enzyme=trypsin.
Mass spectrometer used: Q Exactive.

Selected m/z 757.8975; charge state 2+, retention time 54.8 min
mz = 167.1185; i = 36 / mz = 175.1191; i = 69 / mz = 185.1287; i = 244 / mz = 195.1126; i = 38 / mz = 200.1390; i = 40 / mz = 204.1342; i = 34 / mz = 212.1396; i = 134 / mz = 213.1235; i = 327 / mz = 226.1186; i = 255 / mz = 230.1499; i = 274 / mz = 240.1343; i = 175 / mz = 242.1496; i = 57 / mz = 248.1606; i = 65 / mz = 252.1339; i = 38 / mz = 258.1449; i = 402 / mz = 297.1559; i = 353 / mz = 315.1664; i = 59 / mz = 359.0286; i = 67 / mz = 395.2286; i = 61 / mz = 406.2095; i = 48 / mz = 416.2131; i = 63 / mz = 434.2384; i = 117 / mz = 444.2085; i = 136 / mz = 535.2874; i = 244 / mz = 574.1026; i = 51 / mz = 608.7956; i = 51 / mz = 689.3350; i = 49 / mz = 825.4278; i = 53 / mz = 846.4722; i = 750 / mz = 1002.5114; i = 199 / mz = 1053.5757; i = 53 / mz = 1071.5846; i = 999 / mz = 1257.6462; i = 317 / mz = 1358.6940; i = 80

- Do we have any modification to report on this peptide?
  Yes: carbamidomethylation on the N-terminus.

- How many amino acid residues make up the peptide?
  13 amino acid residues.

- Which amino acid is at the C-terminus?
  Residue: lysine (K).

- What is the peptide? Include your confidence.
  (cam)-VTGEPQPTITWTK
Posterior probability: 85%

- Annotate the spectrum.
  226.1186: internal-PQ, 230.1499: a2+, 240.1343: b2-H2O+, 248.1606: y2+, 258.1449: b2+, 297.1559: b3-H2O+, 315.1664: b3+, 416.2131: a4+, 434.2384: y3+, 444.2085: b4+, 535.2874: y4+, 846.4722: y7+, 1053.5757: y9-H2O+, 1071.5846: y9+, 1257.6462: y11+, 1358.6940: y12+

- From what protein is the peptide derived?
  Titin (Ttn, A2ASS6), residues 34664 to 34676.